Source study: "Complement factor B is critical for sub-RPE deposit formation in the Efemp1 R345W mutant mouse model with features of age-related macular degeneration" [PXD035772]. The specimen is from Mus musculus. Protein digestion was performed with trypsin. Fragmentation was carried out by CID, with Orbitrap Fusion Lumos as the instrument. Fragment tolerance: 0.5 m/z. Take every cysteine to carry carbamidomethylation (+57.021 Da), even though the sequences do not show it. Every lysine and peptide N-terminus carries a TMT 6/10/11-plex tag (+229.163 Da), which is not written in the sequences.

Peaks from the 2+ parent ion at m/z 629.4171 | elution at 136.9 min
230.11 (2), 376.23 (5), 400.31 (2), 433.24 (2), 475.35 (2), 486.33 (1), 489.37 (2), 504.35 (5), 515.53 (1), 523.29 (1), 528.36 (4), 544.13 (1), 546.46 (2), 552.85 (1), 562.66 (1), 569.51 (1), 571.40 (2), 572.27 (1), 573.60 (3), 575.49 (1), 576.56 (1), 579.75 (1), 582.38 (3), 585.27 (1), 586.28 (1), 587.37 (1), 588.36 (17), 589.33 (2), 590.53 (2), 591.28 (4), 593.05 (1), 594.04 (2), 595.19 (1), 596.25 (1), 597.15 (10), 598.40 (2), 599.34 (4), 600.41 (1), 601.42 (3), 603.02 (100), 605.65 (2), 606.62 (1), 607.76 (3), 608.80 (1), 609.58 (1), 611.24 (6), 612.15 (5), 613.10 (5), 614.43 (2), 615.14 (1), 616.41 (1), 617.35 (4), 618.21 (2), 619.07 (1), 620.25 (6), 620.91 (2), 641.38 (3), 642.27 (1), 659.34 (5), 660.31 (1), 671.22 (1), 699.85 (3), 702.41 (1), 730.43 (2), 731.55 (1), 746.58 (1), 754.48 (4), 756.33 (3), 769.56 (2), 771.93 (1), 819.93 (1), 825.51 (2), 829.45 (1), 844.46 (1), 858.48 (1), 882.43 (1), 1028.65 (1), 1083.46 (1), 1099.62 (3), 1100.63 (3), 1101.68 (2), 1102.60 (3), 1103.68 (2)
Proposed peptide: GLQLIAGK
Estimated probability: 0.85
Modifications: only the fixed ones
Elemental formula: C52[13C]8H106N12[15N]2O14
Explained intensity: 12%
Backbone bonds with an ion: 4 of 7
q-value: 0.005
Species: Mus musculus
Observed mass: 1256.820 Da
Residues whose order the peaks leave open: G1-Q3, A6-G7
Interpreted peaks: y1 at 376.23; y3 at 504.35; y4 at 617.35; y5 at 730.43; b3 at 528.36; b4 at 641.38; b5 at 754.48; y4-H2O at 599.34; y4 isotope at 618.21; b4 isotope at 642.27; y5 isotope at 731.55